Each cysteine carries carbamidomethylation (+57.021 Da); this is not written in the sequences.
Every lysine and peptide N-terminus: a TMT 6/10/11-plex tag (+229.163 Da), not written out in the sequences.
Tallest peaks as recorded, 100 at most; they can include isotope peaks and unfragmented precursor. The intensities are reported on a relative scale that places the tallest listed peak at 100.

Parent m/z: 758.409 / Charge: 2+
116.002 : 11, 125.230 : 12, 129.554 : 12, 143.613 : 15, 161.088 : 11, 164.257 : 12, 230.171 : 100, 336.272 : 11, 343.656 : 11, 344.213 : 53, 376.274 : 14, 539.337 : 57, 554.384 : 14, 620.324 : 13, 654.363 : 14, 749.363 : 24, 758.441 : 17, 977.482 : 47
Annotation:
  376.274 y1
  539.337 y2
  654.363 y3
  344.213 b1
  620.324 b3
  749.363 b4
  977.482 b6
  230.171 tag ion
Peptide matches:
1) NFEEIDYK (prob. 0.99)
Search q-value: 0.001
Peptide ends: one end was not made by the enzyme
Order not fixed by the main ion series: F2-E3

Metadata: Source organism: Homo sapiens. Recorded for this sample: material: lysate mix of HEK293, K-562, HepG2 cells and placenta; method: kinobeads pull-down, TMT labelled. The digestion used trypsin.